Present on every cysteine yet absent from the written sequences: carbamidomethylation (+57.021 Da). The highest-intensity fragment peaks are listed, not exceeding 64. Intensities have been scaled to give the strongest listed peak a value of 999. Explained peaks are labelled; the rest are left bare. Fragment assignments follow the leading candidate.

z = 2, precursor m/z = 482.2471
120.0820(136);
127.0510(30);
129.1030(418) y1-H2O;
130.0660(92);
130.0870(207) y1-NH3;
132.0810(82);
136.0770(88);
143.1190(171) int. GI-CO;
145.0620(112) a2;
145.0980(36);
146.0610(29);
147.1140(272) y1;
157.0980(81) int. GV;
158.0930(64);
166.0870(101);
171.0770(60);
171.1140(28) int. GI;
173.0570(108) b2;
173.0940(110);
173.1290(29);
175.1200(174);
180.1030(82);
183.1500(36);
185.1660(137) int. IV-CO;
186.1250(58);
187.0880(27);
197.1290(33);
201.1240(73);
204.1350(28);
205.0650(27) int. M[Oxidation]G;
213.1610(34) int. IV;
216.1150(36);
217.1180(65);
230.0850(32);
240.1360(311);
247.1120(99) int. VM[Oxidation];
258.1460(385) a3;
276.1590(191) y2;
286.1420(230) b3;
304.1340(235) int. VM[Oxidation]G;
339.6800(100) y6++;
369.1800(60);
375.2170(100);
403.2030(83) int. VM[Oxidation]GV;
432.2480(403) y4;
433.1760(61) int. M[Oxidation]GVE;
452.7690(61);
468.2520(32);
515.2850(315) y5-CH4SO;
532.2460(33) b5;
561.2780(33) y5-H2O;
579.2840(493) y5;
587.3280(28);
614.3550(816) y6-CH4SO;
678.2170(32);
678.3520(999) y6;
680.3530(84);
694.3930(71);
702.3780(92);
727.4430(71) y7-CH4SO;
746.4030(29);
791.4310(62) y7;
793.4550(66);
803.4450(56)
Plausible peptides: {"DGIVM[Oxidation]GVEK": 0.99}
Modifications: oxidation on M5
Share of listed intensity explained: 71%
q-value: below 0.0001
Precursor neutral mass: 962.480 Da

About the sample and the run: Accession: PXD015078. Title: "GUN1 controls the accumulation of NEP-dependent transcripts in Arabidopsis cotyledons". Sample species: Arabidopsis thaliana. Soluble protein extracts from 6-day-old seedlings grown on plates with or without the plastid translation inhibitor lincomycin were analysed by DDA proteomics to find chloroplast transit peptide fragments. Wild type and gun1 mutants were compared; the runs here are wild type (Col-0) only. The digesting enzyme was trypsin. The mass spectrometer was Q Exactive.